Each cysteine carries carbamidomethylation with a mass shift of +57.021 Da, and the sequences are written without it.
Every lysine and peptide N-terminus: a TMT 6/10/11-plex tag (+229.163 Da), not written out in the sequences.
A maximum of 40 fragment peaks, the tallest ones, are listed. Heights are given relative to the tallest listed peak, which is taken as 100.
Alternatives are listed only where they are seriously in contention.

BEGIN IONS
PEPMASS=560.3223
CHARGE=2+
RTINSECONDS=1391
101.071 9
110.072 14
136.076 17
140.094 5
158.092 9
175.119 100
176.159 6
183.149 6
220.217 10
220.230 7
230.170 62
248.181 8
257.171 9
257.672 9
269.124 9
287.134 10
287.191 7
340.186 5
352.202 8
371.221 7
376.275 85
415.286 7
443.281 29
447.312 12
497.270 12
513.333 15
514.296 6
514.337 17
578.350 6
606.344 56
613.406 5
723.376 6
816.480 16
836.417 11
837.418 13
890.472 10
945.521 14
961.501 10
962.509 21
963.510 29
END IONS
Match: GGVYPIER
Certainty: confident, 99%
Mods: only the fixed ones | Molecular formula: C48[13C]4H83N12[15N]O14 | Calculated monoisotopic mass: 1118.6287 Da | Matched intensity: 51% | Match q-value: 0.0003 | Neutral mass: 1118.630 Da
Peak assignments:
136.076 immonium Y
158.092 y1-NH3
175.119 y1
230.170 tag ion
287.134 y2-NH3
287.191 b1
340.186 int(PIE)
415.286 a3
443.281 b3
497.270 y4-NH3
514.296 y4
578.350 a4
606.344 b4
816.480 b6
945.521 b7

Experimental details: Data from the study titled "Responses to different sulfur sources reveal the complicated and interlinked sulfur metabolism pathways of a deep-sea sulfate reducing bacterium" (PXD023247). The sample under study is from Oceanidesulfovibrio marinus. Recorded for this sample: run type: fraction series; strain: CS1; material: cells. The protease here was trypsin. Spectra from Q Exactive Plus, fragmentation method HCD.